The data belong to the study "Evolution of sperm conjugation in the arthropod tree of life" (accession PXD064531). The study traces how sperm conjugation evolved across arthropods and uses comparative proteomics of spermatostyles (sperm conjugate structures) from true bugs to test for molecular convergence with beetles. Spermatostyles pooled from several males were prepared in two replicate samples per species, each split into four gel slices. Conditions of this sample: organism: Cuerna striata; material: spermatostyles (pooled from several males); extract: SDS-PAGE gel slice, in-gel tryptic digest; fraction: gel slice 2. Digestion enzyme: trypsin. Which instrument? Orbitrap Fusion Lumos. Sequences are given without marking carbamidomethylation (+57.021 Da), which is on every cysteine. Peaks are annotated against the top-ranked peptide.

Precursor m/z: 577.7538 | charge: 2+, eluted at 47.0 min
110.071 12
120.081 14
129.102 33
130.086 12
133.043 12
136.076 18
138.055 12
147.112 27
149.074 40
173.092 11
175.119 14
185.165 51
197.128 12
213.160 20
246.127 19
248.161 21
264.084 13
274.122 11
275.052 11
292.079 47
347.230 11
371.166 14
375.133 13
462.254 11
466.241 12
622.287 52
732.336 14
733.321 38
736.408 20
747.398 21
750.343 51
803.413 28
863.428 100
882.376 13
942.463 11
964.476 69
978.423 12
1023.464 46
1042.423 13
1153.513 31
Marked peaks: 147.11 = y(1) +K, 248.16 = y(2) +T, 347.23 = y(3) +V, 462.25 = y(4) +D, 622.29 = y(5) +C, 750.34 = y(6) +Q, 863.43 = y(7) +L, 1023.46 = y(8) +C, 292.08 = b(2) +MC, 129.10 = y(1)-H2O, 130.09 = y(1)-NH3, 732.34 = y(6)-H2O, 733.32 = y(6)-NH3, 264.08 = a(2), 246.13 = internal CL-CO, 274.12 = internal CL, 375.13 = internal CDV, 133.04 = C(cam) immonium
Likeliest peptide: MCLQCDVTK
Match probability: 0.99
Not ruled out: n/a
Calculated mass: 1153.4930 Da | Precursor mass error: +0.1 ppm | Intensity explained: 54% | Backbone bonds with an ion: 8 of 8 | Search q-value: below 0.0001 | Measured neutral mass: 1153.493 Da | Order not fixed by the main ion series: none